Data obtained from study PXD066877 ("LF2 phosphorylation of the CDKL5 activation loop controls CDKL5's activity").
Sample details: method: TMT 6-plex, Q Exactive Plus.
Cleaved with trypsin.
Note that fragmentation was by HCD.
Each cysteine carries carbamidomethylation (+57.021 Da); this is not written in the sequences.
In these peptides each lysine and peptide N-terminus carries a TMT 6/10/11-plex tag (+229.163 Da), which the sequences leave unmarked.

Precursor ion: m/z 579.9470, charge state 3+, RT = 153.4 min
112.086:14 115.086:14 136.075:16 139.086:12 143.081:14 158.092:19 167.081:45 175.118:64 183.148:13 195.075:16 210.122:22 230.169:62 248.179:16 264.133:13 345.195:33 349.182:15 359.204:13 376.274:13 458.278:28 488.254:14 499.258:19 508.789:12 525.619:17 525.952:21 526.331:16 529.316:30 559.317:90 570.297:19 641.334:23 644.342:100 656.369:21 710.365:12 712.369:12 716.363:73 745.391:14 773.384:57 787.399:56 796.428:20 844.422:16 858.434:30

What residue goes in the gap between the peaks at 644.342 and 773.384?
Delta = 129.042; match: glutamate (E) (residue mass 129.043).

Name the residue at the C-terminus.
R, arginine.

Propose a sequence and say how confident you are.
* DIADEAAS(ph)PPISSR, 99%

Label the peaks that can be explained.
[(175.118, "y1"), (349.182, "y3"), (559.317, "y5"), (656.369, "y6"), (345.195, "b1"), (458.278, "b2"), (529.316, "b3"), (644.342, "b4"), (773.384, "b5"), (844.422, "b6"), (158.092, "y1-NH3"), (796.428, "y8-H3PO4"), (745.391, "a5"), (115.086, "int. AA-CO"), (143.081, "int. AA"), (112.086, "imm R-NH3"), (230.169, "whole tag")]

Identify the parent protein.
Uncharacterized protein (CHLRE_03g169750v5, A8IEU5), residues 184 to 197.

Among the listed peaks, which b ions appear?
b1, b2, b3, b4, b5 and b6.